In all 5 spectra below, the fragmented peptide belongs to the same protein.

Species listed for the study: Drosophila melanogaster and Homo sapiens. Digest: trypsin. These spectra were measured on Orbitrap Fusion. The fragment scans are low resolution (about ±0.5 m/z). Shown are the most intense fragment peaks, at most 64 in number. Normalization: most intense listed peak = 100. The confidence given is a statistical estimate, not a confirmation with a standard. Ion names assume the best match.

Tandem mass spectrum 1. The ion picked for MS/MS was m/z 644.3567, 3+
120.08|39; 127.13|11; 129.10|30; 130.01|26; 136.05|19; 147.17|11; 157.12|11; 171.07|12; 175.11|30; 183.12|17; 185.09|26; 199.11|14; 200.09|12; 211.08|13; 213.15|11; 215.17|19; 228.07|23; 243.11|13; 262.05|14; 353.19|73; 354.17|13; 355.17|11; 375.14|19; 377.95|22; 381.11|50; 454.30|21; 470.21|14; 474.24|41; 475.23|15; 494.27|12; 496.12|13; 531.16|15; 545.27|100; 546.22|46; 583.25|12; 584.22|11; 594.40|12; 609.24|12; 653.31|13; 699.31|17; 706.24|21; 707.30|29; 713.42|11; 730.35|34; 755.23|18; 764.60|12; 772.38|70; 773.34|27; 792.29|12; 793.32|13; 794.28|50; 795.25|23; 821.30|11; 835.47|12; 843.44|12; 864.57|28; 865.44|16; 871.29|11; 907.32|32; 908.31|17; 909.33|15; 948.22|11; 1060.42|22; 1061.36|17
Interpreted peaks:
175.11,y1 +R
262.05,y2 +S
375.14,y3 +I
474.24,y4 +V
545.27,y5 +A
772.38,y7 +QV
213.15,b2 +LV
470.21,b4 +EQ
583.25,b5 +L
730.35,b6 +F
1060.42,b10
835.47,b16^2+
185.09,a2
120.08,imm(F)
475.23,y4 iso1
546.22,y5 iso1
773.34,y7 iso1
1061.36,b10 iso1
Rank 1: LVEQLFDSGAVQVAVISR (0.99)

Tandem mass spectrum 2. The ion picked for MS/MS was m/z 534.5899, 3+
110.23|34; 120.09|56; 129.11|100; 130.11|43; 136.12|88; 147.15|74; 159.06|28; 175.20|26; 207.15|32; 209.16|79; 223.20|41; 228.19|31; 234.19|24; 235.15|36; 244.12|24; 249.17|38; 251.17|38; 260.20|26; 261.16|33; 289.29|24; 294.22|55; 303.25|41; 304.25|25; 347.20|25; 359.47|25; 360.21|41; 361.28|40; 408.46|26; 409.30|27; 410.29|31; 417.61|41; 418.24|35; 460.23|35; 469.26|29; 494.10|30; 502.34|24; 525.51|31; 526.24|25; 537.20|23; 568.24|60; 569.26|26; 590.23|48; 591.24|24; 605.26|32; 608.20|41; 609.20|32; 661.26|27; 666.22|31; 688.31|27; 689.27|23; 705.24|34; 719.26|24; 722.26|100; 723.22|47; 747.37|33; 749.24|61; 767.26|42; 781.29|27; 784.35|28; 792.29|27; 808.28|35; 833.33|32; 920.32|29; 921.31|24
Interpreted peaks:
147.15,y1 +K
294.22,y2 +F
409.30,y3 +D
537.20,y4 +Q
608.20,y5 +A
722.26,y6 +N
418.24,y7^2+ +I
251.17,b2 +HI
494.10,b4 +NE
666.22,b6 +DG
767.26,b7 +T
129.11,y1-18
347.20,b3-18
719.26,b13-18^2+
223.20,a2
110.23,imm(H)
120.09,imm(F)
723.22,y6 iso1
Rank 1: HINEDGTINAQDFK (0.99)

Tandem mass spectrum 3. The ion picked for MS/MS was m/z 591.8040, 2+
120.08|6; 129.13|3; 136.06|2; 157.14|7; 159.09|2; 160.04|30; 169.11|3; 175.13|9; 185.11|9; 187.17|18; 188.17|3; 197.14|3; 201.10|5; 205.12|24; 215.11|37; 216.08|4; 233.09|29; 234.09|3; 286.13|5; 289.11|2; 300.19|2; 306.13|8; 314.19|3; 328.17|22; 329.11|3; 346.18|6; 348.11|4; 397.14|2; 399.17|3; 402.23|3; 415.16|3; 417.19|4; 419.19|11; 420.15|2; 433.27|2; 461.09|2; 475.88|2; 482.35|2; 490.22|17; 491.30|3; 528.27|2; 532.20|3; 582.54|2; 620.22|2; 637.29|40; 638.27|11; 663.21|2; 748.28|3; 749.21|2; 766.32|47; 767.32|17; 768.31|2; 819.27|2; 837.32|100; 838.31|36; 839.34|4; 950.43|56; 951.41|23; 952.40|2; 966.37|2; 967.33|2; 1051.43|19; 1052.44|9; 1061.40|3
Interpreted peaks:
175.13,y1 +R
306.13,y2 +M
419.19,y3 +I
490.22,y4 +A
637.29,y5 +F
766.32,y6 +E
837.32,y7 +A
950.43,y8 +I
475.88,y8^2+
1051.43,y9 +T
233.09,b2 +MT
346.18,b3 +I
417.19,b4 +A
157.14,y1-18
289.11,y2-17
402.23,y3-17
748.28,y6-18
819.27,y7-18
215.11,b2-18
328.17,b3-18
399.17,b4-18
528.27,b5-18
205.12,a2
120.08,imm(F)
420.15,y3 iso1
491.30,y4 iso1
638.27,y5 iso1
767.32,y6 iso1
838.31,y7 iso1
951.41,y8 iso1
1052.44,y9 iso1
Rank 1: MTIAEFAIMR (0.99)

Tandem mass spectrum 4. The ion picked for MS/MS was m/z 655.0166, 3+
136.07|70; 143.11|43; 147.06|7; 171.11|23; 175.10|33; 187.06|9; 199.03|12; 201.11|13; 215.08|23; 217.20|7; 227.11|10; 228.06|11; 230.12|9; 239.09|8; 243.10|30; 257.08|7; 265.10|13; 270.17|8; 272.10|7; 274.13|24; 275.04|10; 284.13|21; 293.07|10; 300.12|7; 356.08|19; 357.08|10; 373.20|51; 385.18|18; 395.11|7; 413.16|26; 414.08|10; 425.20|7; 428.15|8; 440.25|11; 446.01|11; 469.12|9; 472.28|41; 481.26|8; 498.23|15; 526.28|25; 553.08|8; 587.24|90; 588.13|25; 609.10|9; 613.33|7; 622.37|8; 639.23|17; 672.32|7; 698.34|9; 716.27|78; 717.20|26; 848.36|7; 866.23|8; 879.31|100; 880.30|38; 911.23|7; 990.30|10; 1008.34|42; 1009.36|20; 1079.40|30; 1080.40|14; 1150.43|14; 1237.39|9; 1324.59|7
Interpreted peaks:
175.10,y1 +R
274.13,y2 +V
373.20,y3 +V
187.06,y3^2+
472.28,y4 +V
587.24,y5 +D
716.27,y6 +E
879.31,y7 +Y
440.25,y7^2+
1008.34,y8 +E
1079.40,y9 +A
1150.43,y10 +A
1237.39,y11 +S
1324.59,y12 +S
171.11,b2 +GL
284.13,b3 +L
413.16,b4 +E
526.28,b5 +I
639.23,b6 +I
257.08,y2-17
356.08,y3-17
395.11,b4-18
469.12,b10-18^2+
143.11,a2
385.18,a4
498.23,a5
698.34,y6-18 or a7
136.07,imm(Y)
414.08,b4 iso1
588.13,y5 iso1
717.20,y6 iso1
880.30,y7 iso1
1009.36,y8 iso1
1080.40,y9 iso1
Rank 1: GLLEIISSAAEYEDVVVR (0.99)

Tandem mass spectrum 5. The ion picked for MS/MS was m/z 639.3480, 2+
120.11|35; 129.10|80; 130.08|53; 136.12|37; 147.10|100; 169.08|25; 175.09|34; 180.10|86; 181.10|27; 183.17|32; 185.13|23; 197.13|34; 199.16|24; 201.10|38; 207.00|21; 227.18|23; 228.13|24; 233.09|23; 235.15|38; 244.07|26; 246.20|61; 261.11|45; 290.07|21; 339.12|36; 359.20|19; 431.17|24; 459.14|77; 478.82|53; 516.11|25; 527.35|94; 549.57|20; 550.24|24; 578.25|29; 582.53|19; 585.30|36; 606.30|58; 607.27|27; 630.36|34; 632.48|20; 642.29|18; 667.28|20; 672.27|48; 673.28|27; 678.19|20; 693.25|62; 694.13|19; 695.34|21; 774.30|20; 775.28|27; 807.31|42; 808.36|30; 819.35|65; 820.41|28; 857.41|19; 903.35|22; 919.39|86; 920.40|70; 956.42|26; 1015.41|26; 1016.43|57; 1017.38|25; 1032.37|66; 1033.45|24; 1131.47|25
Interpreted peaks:
147.10,y1 +K
246.20,y2 +V
359.20,y3 +I
585.30,y5 +PE
672.27,y6 +S
819.35,y7 +F
956.42,y8 +H
478.82,y8^2+
527.35,y9^2+ +P
459.14,b4
606.30,b5 +F
693.25,b6 +S
919.39,b8 +PE
1032.37,b9 +I
1131.47,b10 +V
129.10,y1-18
228.13,y2-18
207.00,b2-18
1015.41,b9-17
197.13,a2
431.17,a4
578.25,a5
630.36,prec-18^2+
120.11,imm(F)
607.27,b5 iso1
673.28,y6 iso1
694.13,b6 iso1
820.41,y7 iso1
1033.45,b9 iso1
Rank 1: [Gln->pyro-Glu]-QLPHFSPEIVK (0.99)

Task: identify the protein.
U5 small nuclear ribonucleoprotein 200 kDa helicase (Brr2, Q9VUV9, Drosophila melanogaster).